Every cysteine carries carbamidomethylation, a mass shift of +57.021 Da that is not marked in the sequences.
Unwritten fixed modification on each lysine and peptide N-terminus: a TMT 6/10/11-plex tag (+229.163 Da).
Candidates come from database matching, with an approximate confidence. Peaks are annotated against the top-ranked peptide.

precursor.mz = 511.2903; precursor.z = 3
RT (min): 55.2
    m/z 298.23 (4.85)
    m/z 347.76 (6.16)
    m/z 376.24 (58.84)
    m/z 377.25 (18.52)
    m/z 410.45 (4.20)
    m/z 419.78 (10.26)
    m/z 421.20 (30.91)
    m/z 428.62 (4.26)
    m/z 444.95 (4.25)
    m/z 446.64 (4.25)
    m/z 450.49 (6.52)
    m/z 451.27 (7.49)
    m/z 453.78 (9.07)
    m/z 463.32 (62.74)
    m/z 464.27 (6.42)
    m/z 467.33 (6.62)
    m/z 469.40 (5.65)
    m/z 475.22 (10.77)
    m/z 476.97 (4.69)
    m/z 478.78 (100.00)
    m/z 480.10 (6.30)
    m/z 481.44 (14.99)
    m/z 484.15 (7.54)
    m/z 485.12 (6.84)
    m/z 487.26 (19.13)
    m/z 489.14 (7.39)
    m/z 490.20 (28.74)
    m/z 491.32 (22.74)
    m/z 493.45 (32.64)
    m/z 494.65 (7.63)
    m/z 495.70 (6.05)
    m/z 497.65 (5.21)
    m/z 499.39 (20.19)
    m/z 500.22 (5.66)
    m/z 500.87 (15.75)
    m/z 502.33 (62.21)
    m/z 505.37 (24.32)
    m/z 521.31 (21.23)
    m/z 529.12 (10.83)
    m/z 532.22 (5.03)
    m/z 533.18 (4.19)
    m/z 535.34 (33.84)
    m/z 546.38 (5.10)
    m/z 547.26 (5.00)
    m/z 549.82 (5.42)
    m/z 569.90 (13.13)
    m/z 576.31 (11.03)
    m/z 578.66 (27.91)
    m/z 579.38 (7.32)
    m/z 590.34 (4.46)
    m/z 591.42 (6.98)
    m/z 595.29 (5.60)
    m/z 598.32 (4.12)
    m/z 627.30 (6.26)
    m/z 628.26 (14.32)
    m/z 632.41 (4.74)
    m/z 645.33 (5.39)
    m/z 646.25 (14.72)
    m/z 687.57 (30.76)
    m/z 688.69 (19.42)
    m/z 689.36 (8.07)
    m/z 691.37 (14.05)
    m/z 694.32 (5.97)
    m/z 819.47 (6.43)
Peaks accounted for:
m/z 376.24: y1
m/z 463.32: y2
m/z 576.31: y3
m/z 691.37: y4
m/z 419.78: y5^2
m/z 595.29: b3
m/z 694.32: b4
m/z 421.20: b5^2
m/z 478.78: b6^2
m/z 535.34: b7^2
m/z 578.66: b8^2
m/z 569.90: b8-18^2
m/z 505.37: precursor-18^3
m/z 377.25: y1 isotope
m/z 464.27: y2 isotope
Rank 1: HLDVM[Oxidation]DLSK, near certain
Modifications: oxidation on M5; Elemental formula: C61[13C]8H116N14[15N]2O20S; Theoretical neutral mass: 1530.8482 Da; Species: Homo sapiens; Precursor neutral mass: 1530.849 Da; Stretches of unproven order: H1-D3

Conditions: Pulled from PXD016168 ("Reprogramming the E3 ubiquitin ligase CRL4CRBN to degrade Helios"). Sample from Homo sapiens. Sample conditions: run type: fraction series; strain: Jurkat; material: cells; health: T-cell acute lymphoblastic leukemia cell line; time: 4 hours; tmt channels: vehicle (DMSO) x3, ALV1 1 µM, ALV2 1 µM; fraction: 1. Enzyme: trypsin. Instrument: Orbitrap Fusion Lumos; fragmentation: CID. MS2 resolution: low (0.5 m/z tolerance).